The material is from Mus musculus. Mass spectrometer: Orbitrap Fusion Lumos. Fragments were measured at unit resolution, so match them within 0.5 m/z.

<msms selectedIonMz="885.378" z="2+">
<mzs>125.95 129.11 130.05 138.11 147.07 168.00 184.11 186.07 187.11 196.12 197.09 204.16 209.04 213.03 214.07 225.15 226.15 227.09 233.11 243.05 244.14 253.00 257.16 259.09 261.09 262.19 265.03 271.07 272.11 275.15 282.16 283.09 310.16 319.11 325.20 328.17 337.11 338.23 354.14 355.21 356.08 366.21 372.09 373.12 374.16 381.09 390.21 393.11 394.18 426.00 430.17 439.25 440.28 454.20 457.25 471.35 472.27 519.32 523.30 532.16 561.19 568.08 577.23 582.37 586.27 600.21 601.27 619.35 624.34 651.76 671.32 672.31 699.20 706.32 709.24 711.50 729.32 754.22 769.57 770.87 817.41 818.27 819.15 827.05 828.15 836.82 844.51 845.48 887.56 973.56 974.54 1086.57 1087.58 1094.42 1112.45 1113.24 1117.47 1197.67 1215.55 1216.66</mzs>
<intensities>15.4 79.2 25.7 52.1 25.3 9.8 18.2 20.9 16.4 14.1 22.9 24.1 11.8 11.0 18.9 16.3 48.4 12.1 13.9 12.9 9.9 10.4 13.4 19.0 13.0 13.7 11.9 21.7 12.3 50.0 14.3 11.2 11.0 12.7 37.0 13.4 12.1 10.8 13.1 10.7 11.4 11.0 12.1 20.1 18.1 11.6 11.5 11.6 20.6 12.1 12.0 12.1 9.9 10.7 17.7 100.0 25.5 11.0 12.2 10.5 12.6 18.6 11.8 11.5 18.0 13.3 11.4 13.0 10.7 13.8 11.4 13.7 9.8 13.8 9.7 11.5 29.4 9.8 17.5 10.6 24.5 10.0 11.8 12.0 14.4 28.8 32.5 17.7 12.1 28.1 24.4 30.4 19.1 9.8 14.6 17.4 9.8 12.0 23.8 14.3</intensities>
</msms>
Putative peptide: GGS[Phospho]SGEELEDEEPVKK
Reliability: 0.70
Next best: GGSS[Phospho]GEELEDEEPVKK - 0.25
The peaks do not settle the modification site.
From protein: Hepatoma-derived growth factor-related protein 2 (Hdgfl2, Q3UMU9); Protein positions: 364-379; Measured neutral mass: 1768.741 Da
Interpreted peaks (top candidate): 147.07 (y1+), 275.15 (y2+), 471.35 (y4+), 600.21 (y5+), 729.32 (y6+), 844.51 (y7+), 973.56 (y8+), 1086.57 (y9+), 1215.55 (y10+), 282.16 (b3+), 426.00 (b5+), 129.11 (y1-H2O+), 257.16 (y2-H2O+), 582.37 (y5-H2O+), 184.11 (b3-H3PO4+), 271.07 (b4-H3PO4+), 328.17 (b5-H3PO4+), 586.27 (b7-H3PO4+), 699.20 (b8-H3PO4+), 472.27 (y4+ isotope), 845.48 (y7+ isotope), 1087.58 (y9+ isotope), 1216.66 (y10+ isotope)